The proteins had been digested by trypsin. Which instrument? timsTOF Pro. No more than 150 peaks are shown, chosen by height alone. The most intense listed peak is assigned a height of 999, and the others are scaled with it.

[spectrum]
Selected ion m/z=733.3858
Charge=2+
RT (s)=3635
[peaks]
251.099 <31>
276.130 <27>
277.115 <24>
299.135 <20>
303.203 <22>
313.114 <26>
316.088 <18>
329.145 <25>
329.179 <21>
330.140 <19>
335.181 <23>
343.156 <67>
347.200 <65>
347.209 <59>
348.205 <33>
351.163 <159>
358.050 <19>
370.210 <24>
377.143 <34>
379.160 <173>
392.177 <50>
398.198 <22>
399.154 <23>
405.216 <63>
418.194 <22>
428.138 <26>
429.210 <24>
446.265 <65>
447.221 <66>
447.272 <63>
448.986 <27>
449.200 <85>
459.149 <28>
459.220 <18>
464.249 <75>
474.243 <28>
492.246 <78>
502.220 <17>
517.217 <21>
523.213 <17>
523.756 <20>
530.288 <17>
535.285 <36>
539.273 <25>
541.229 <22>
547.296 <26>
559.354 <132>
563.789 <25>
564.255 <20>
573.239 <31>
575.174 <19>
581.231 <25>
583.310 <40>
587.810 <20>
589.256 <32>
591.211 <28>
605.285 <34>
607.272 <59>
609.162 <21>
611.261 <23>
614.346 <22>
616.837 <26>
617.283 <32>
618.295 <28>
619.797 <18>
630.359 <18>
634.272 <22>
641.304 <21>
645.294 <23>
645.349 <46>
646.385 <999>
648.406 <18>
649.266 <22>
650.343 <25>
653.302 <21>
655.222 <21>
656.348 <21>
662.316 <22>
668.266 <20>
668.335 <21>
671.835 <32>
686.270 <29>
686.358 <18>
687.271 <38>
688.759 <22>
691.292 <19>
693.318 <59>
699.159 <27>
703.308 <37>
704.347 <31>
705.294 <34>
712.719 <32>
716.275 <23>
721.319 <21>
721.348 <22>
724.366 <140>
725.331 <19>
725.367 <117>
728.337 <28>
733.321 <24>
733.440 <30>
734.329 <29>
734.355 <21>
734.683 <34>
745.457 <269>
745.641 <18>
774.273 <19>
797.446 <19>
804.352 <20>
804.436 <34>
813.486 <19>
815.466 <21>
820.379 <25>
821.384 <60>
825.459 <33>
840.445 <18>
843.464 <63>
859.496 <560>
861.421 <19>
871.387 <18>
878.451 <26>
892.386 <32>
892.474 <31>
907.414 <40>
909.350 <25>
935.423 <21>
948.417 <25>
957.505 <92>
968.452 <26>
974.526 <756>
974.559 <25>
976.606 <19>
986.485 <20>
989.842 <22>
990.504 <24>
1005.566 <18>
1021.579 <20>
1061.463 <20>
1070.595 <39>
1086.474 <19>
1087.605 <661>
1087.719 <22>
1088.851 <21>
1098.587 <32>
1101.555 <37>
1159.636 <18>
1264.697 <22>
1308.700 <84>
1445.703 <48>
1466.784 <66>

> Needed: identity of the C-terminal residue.
Arginine [R].

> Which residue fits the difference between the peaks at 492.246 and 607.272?
The gap equals 115.026 and corresponds to aspartate (D), which has a residue mass of 115.027.

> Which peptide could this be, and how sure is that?
SAGYLDNVSLVTAR, probability 0.99

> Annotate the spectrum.
m/z 646.39: y6
m/z 974.53: y9
m/z 1087.61: y10
m/z 859.50: y8
m/z 745.46: y7
m/z 379.16: b4
m/z 351.16: a4
m/z 559.35: y5
m/z 957.51: y9-17
m/z 449.20: int. GYLD
m/z 492.25: b5
m/z 464.25: a5
m/z 446.27: y4
m/z 347.20: y3
m/z 607.27: b6
m/z 693.32: a7
m/z 392.18: int. YLD
m/z 645.35: y12-18^2
m/z 907.41: b9
m/z 1070.60: y10-17
m/z 703.31: b7-18
m/z 1101.56: b11-18
m/z 348.21: y3 iso1
m/z 589.26: b6-18
m/z 616.84: y11-18^2
m/z 329.15: int. DNV
m/z 820.38: b8
m/z 721.32: b7

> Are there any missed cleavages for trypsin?
There are none.

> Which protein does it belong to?
Laminin subunit gamma-1 (LOC113119088, A0A6P6RF41, Carassius auratus), residues 648 to 661 (not unique: other genes encoding it, 4).

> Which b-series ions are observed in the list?
b4, b5, b6, b7, b8 and b9.

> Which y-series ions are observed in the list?
y3, y4, y5, y6, y7, y8, y9 and y10.